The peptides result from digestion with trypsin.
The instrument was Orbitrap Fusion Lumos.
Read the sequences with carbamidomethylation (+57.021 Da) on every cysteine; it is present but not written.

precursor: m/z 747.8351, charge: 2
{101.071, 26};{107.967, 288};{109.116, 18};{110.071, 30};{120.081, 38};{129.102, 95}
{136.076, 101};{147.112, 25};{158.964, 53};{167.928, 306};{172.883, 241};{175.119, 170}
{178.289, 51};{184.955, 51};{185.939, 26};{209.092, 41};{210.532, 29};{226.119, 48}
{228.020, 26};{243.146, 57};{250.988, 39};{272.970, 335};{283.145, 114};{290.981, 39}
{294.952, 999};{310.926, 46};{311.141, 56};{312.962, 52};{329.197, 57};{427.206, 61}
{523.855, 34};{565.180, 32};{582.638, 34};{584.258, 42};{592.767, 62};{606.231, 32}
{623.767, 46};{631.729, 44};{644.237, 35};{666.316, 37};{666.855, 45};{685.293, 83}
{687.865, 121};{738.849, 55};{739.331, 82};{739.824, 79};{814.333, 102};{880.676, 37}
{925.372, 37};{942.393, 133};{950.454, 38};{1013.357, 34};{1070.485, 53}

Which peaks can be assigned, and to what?
y1 = 175.119 | y3 = 427.206 | y5 = 685.293 | y6 = 814.333 | y7 = 942.393 | y8 = 1070.485 | y9++ = 592.767 | b2 = 311.141 | y7-NH3 = 925.372 | y9-NH3++ = 584.258 | a2 = 283.145 | parent-NH3++ = 739.331 | immonium Q = 101.071 | immonium H = 110.071 | immonium F = 120.081 | immonium Y = 136.076

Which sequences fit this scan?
{"YFNKQEEEHDR": 0.99}

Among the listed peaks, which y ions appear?
y1, y3, y5, y6, y7, y8 and y9.

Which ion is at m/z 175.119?
m/z 175.119, ion y1, the last residue (R), charge 1+.

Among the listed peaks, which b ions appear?
b2.

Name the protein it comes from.
Nuclear pore complex protein Nup153 (nup153, Q640Z6), residues 61 to 71; the same sequence is also encoded elsewhere (other genes: 2).